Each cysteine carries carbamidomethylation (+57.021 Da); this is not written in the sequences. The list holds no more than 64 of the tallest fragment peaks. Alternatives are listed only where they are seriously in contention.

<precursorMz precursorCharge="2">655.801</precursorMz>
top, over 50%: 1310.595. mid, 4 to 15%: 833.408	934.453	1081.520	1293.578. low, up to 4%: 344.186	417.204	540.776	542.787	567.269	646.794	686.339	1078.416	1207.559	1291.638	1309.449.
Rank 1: DNFTFK(+86.04)CHR
Conf.: probable, 85%
Chemical formula: C57H83N17O17S
Matched intensity: 87%
Backbone bonds with an ion: 4 of 8
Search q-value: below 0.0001
Order not shown by the fragments: D1-N2, K6-R9
Peak annotations:
| m/z | ion |
|---|---|
| 417.204 | y5^2 |
| 646.794 | precursor-H2O^2 |
| 686.339 | y4 |
| 833.408 | y5 |
| 934.453 | y6 |
| 1081.520 | y7 |
| 1310.595 | precursor |

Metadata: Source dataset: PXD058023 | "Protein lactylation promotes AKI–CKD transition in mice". Sample organism: Mus musculus. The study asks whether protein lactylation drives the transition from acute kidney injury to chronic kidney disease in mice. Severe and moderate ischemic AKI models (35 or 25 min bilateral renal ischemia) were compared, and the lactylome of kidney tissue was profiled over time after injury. Conditions of this sample: material: kidney. The peptides come from proteins digested with trypsin. Instrument = timsTOF Pro. Fragment m/z values are singly charged equivalents where a charge could be assigned, and as recorded otherwise.